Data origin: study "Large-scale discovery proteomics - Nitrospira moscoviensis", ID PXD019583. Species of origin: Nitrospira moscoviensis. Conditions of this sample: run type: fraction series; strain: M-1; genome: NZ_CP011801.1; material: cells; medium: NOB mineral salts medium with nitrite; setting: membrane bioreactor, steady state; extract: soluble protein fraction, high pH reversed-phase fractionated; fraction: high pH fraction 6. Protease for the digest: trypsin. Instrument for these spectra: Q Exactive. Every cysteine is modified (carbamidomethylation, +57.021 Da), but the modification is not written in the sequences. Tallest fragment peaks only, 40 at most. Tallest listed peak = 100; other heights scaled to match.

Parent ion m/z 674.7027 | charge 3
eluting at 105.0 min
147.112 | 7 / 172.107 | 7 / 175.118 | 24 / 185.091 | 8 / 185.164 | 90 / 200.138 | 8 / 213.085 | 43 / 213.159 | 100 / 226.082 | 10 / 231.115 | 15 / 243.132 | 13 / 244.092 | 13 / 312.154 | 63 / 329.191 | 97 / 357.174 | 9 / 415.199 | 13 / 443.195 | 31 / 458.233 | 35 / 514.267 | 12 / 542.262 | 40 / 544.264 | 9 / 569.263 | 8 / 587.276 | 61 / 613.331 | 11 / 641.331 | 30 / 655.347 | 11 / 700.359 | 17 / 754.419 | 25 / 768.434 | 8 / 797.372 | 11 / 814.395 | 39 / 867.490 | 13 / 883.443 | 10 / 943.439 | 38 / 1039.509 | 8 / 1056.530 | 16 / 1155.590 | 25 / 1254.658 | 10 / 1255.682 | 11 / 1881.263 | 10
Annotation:
m/z 175.12: y1
m/z 185.09: int. PD-CO
m/z 185.16: a2
m/z 213.09: int. PD
m/z 213.16: b2
m/z 226.08: int. EN-H2O
m/z 231.12: int. VM
m/z 243.13: int. IE
m/z 244.09: int. EN
m/z 312.15: int. PDV
m/z 329.19: y3
m/z 357.17: int. IEN
m/z 443.20: int. PDVM
m/z 458.23: y4
m/z 542.26: int. PDVMV
m/z 569.26: y5-H2O
m/z 587.28: y5
m/z 641.33: int. PDVMVV
m/z 700.36: y6
m/z 768.43: b7
m/z 797.37: y7-NH3
m/z 814.40: y7
m/z 867.49: b8
m/z 943.44: y8
m/z 1039.51: y9-NH3
m/z 1056.53: y9
m/z 1155.59: y10
m/z 1254.66: y11
Rank 1: VLIPDVMVVIENLEEPGR
Probability: 99%
Calculated monoisotopic mass: 2021.0867 Da | Precursor mass error: -0.2 ppm | Explained intensity: 87% | Bonds covered: 11 of 17 | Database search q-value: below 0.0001 | Measured neutral mass: 2021.086 Da | Stretches of unproven order: V1-L2, I3-M7, P16-G17